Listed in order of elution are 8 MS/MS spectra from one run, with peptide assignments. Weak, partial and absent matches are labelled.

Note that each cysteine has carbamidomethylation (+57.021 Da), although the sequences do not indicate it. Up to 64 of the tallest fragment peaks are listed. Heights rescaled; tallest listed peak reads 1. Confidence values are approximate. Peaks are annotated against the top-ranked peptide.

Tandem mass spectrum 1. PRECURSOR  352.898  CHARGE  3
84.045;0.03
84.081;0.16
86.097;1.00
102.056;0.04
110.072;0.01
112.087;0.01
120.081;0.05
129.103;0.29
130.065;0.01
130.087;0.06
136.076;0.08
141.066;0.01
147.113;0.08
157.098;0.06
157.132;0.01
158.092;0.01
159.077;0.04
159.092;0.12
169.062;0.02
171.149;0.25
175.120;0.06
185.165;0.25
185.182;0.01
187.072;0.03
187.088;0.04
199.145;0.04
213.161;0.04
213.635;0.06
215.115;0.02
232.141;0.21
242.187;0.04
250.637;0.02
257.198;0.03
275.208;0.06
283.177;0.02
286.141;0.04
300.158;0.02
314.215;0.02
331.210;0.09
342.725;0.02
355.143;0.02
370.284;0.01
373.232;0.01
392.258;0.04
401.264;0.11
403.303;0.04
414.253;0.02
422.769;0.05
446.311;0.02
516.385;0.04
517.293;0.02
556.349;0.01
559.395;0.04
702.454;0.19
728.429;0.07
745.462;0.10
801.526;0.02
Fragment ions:
m/z 147.113: y1
m/z 275.208: y2
m/z 446.311: y3
m/z 559.395: y4
m/z 745.462: y6
m/z 373.232: y6(2+)
m/z 422.769: y7(2+)
m/z 213.161: b2
m/z 129.103: y1-H2O
m/z 130.087: y1-NH3
m/z 257.198: y2-H2O
m/z 728.429: y6-NH3
m/z 414.253: y7-NH3(2+)
m/z 185.165: a2
m/z 157.098: internal VG
m/z 159.077: internal GE-CO
m/z 169.062: internal GE-H2O
m/z 171.149: internal VV-CO
m/z 187.072: internal GE
m/z 199.145: internal VV
m/z 286.141: internal VGE
m/z 300.158: internal GEI
m/z 84.045: imm(E-H2O)
m/z 84.081: imm(K-NH3)
m/z 86.097: imm(L/I)
m/z 102.056: imm(E)
Peptide: IVVGEIK(carb)KK
Posterior probability: 0.85
Molecular formula: C48H89N13O13
Calculated monoisotopic mass: 1055.6703 Da
Residues whose order the peaks leave open: I1-V2, G4-E5

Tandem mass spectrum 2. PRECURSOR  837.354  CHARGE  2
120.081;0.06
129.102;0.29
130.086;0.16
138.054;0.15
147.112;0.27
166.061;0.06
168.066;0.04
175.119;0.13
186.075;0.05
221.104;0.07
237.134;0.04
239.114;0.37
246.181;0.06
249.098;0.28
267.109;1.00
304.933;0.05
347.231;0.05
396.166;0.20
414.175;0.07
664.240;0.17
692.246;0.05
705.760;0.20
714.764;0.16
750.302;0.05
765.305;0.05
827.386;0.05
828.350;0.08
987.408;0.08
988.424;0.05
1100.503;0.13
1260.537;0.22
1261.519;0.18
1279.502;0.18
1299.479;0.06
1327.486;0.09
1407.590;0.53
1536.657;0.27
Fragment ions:
m/z 147.112: y1
m/z 246.181: y2
m/z 347.231: y3
m/z 827.386: y8
m/z 987.408: y9
m/z 1100.503: y10
m/z 1260.537: y11
m/z 1407.590: y12
m/z 1536.657: y13
m/z 267.109: b2
m/z 414.175: b3
m/z 1327.486: b11
m/z 664.240: b11(2+)
m/z 714.764: b12(2+)
m/z 129.102: y1-H2O
m/z 130.086: y1-NH3
m/z 249.098: b2-H2O
m/z 396.166: b3-H2O
m/z 705.760: b12-H2O(2+)
m/z 239.114: a2
m/z 1299.479: a11
m/z 828.350: parent-H2O(2+)
m/z 120.081: imm(F)
Peptide: HEFCLCGGQSETVK and a sodium ion in place of a proton (+21.982 Da), position not fixed by the fragments
Posterior probability: 0.90

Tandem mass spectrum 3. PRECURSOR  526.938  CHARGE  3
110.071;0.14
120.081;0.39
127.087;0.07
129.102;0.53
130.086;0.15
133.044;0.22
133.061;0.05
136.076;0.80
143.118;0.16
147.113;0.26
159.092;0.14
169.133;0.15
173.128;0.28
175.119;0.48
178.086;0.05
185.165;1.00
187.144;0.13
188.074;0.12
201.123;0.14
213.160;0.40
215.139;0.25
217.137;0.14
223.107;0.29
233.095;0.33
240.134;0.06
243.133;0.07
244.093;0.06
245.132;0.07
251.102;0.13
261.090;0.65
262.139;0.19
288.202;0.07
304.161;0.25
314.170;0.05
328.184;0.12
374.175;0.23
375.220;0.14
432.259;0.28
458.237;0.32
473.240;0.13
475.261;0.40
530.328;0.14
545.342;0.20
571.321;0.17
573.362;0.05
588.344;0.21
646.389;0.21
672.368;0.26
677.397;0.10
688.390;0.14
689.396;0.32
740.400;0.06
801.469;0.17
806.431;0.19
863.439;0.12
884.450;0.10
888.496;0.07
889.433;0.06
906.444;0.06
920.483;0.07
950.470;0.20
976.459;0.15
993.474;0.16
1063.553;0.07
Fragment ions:
m/z 175.119: y1
m/z 304.161: y2
m/z 475.261: y3
m/z 588.344: y4
m/z 689.396: y5
m/z 906.444: y7
m/z 993.474: y8
m/z 213.160: b2
m/z 473.240: b4
m/z 458.237: y3-NH3
m/z 571.321: y4-NH3
m/z 672.368: y5-NH3
m/z 976.459: y8-NH3
m/z 185.165: a2
m/z 374.175: internal LME
m/z 133.044: imm(C(cam))
Peptide: VLMELSGCTLK(carb)ER
Posterior probability: 0.90
Molecular formula: C65H115N19O22S2
Calculated monoisotopic mass: 1577.7905 Da
Residues whose order the peaks leave open: V1-L2, M3-E4, G7-C8

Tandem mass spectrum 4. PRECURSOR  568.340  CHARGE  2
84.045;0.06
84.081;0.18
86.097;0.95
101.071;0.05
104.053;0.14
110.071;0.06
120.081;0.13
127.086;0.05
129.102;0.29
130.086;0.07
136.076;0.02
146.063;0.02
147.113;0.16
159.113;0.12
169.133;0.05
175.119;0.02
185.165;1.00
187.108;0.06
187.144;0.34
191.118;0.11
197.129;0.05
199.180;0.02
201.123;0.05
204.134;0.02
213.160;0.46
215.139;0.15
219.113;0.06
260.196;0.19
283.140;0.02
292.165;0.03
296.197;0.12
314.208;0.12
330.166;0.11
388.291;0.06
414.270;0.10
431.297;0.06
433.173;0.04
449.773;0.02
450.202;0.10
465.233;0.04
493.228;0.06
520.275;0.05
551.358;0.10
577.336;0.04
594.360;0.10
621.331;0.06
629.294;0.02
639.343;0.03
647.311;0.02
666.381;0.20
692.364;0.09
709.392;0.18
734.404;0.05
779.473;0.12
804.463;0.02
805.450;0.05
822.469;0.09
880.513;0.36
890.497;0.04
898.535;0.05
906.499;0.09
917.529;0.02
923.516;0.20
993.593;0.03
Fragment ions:
m/z 147.113: y1
m/z 260.196: y2
m/z 431.297: y3
m/z 594.360: y4
m/z 709.392: y5
m/z 822.469: y6
m/z 923.516: y7
m/z 213.160: b2
m/z 314.208: b3
m/z 129.102: y1-H2O
m/z 130.086: y1-NH3
m/z 414.270: y3-NH3
m/z 577.336: y4-NH3
m/z 692.364: y5-NH3
m/z 804.463: y6-H2O
m/z 805.450: y6-NH3
m/z 906.499: y7-NH3
m/z 296.197: b3-H2O
m/z 185.165: a2
m/z 187.144: internal LT-CO
m/z 197.129: internal LT-H2O
m/z 215.139: internal LT
m/z 330.166: internal TID
m/z 493.228: internal TIDY
m/z 84.081: imm(K-NH3)
m/z 86.097: imm(L/I)
m/z 136.076: imm(Y)
Peptide: VLTIDYK(carb)LK
Posterior probability: 0.90
Molecular formula: C53H90N12O15
Calculated monoisotopic mass: 1134.6649 Da
Residues whose order the peaks leave open: V1-L2

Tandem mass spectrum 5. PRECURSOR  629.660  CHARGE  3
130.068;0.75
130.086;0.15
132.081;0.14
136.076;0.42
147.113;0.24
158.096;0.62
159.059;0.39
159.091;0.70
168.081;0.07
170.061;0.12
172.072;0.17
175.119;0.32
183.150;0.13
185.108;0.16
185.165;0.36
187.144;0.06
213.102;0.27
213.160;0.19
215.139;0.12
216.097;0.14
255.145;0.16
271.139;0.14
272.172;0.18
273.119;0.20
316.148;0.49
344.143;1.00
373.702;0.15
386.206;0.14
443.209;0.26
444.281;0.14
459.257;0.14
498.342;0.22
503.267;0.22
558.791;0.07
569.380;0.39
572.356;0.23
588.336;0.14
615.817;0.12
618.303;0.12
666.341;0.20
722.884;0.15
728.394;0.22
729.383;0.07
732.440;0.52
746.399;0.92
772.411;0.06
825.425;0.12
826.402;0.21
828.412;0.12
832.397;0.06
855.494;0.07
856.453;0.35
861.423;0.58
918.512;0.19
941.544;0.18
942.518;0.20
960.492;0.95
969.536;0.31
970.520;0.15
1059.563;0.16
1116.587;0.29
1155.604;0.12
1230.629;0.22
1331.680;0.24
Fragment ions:
m/z 147.113: y1
m/z 503.267: y4
m/z 746.399: y6
m/z 373.702: y6(2+)
m/z 861.423: y7
m/z 960.492: y8
m/z 1059.563: y9
m/z 1116.587: y10
m/z 558.791: y10(2+)
m/z 1230.629: y11
m/z 615.817: y11(2+)
m/z 1331.680: y12
m/z 666.341: y12(2+)
m/z 722.884: y13(2+)
m/z 772.411: y14(2+)
m/z 344.143: b2
m/z 443.209: b3
m/z 828.412: b7
m/z 130.086: y1-NH3
m/z 728.394: y6-H2O
m/z 729.383: y6-NH3
m/z 856.453: y15-H2O(2+)
m/z 130.068: a1
m/z 316.148: a2
m/z 172.072: internal NG
m/z 185.165: internal VL-CO
m/z 187.144: internal LT-CO
m/z 213.160: internal VL
m/z 215.139: internal LT
m/z 216.097: internal TN
m/z 271.139: internal NGV
m/z 273.119: internal TNG
m/z 386.206: internal LTNG
m/z 159.091: imm(W)
Peptide: (+26)-MWVLTNGVVDSRPCVK
Posterior probability: 0.80

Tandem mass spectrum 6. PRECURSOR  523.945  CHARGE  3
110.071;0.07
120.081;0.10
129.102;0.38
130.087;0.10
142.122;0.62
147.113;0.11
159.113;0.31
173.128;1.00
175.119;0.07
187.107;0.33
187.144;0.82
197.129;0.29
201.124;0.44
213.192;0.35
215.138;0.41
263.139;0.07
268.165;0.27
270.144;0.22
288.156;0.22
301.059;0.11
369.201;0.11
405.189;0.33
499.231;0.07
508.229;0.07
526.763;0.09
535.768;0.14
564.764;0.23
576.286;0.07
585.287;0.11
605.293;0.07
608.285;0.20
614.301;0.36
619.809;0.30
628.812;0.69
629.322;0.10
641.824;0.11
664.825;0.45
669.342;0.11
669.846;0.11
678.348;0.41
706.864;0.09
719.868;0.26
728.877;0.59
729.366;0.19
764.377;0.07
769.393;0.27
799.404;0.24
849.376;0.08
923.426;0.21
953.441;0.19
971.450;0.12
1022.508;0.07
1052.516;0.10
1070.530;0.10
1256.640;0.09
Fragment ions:
m/z 147.113: y1
m/z 971.450: y9
m/z 1070.530: y10
m/z 535.768: y10(2+)
m/z 585.287: y11(2+)
m/z 1256.640: y12
m/z 628.812: y12(2+)
m/z 678.348: y13(2+)
m/z 728.877: y14(2+)
m/z 215.138: b2
m/z 129.102: y1-H2O
m/z 130.087: y1-NH3
m/z 953.441: y9-H2O
m/z 1052.516: y10-H2O
m/z 526.763: y10-H2O(2+)
m/z 576.286: y11-H2O(2+)
m/z 619.809: y12-H2O(2+)
m/z 669.342: y13-H2O(2+)
m/z 669.846: y13-NH3(2+)
m/z 719.868: y14-H2O(2+)
m/z 197.129: b2-H2O
m/z 187.144: a2
m/z 159.113: internal VS-CO
m/z 173.128: internal TV-CO
m/z 187.107: internal VS
m/z 201.124: internal TV
m/z 270.144: internal TVS-H2O
m/z 288.156: internal TVS
m/z 120.081: imm(F)
Peptide: ITVSVVGDLFGPSLK and a calcium ion in place of two protons (+37.947 Da), position not fixed by the fragments
Posterior probability: 0.90

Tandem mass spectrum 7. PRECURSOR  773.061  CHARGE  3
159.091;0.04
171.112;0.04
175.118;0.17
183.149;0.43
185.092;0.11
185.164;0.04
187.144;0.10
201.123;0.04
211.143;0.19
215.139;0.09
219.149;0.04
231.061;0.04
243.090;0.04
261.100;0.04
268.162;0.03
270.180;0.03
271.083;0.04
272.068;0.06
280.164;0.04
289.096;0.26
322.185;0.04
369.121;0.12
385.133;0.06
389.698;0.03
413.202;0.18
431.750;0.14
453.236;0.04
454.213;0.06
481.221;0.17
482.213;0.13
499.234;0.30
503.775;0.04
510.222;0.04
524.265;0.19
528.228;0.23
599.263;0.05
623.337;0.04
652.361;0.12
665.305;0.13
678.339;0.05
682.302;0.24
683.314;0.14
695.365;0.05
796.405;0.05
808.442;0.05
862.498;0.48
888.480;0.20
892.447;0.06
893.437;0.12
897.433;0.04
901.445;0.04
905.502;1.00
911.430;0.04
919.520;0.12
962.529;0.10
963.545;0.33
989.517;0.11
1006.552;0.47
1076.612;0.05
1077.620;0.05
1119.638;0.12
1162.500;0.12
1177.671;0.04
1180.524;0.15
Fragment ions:
m/z 175.118: y1
m/z 322.185: y2
m/z 453.236: y3
m/z 524.265: y4
m/z 695.365: y5
m/z 808.442: y6
m/z 905.502: y7
m/z 1006.552: y8
m/z 503.775: y8(2+)
m/z 1119.638: y9
m/z 289.096: b2
m/z 499.234: b4
m/z 683.314: b6
m/z 796.405: b7
m/z 911.430: b8
m/z 678.339: y5-NH3
m/z 888.480: y7-NH3
m/z 989.517: y8-NH3
m/z 901.445: y16-NH3(2+)
m/z 271.083: b2-H2O
m/z 272.068: b2-NH3
m/z 369.121: b3-NH3
m/z 481.221: b4-H2O
m/z 482.213: b4-NH3
m/z 665.305: b6-H2O
m/z 1180.524: b11-H2O
m/z 261.100: a2
m/z 183.149: internal PL-CO
m/z 185.092: internal PS
m/z 187.144: internal TI-CO
m/z 201.123: internal SI
m/z 211.143: internal PL
m/z 215.139: internal TI
m/z 231.061: internal DD
m/z 413.202: internal PSID
m/z 528.228: internal PSIDD
m/z 599.263: internal PSIDDA
m/z 623.337: internal PLPSID
Peptide: QCPLPSIDDATITPIK(carb)AMFR
Posterior probability: 0.90
Molecular formula: C101H165N27O31S2
Calculated monoisotopic mass: 2316.1606 Da
Residues whose order the peaks leave open: Q1-C2, P3-L4, P5-S6, D9-T11

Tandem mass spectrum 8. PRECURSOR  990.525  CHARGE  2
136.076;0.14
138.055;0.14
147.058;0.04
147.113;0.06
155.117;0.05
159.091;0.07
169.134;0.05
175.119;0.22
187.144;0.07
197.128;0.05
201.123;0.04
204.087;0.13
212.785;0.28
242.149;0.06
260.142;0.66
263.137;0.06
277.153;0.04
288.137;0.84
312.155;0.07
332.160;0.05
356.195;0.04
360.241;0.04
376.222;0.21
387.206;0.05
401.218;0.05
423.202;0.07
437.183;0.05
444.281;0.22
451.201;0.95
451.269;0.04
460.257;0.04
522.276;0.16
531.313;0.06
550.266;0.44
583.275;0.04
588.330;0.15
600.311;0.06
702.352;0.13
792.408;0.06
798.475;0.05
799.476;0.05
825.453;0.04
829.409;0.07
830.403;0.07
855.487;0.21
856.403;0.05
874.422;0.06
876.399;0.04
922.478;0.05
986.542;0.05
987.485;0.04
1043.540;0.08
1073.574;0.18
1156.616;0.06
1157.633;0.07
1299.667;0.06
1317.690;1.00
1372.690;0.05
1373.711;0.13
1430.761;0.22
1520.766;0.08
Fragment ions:
m/z 147.113: y1
m/z 444.281: y4
m/z 531.313: y5
m/z 588.330: y6
m/z 798.475: y8
m/z 855.487: y9
m/z 986.542: y10
m/z 1073.574: y11
m/z 1317.690: y13
m/z 1430.761: y14
m/z 288.137: b2
m/z 451.201: b3
m/z 550.266: b4
m/z 1299.667: y13-H2O
m/z 147.058: a1
m/z 260.142: a2
m/z 423.202: a3
m/z 522.276: a4
m/z 201.123: internal LS
m/z 263.137: internal YV
m/z 277.153: internal LY
m/z 332.160: internal PFS
m/z 376.222: internal LYV
m/z 136.076: imm(Y)
Peptide: (carb)-MLYVIPFSMGPIGSPLSK
Posterior probability: 0.85
Molecular formula: C92H146N20O24S2
Calculated monoisotopic mass: 1979.0260 Da
Residues whose order the peaks leave open: M1-L2, P6-F7, P11-I12, P15-S17

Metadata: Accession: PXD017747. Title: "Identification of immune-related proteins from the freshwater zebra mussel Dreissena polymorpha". Biological source: Dreissena polymorpha. Protease used: trypsin. Measurements were performed with Q Exactive HF as the instrument.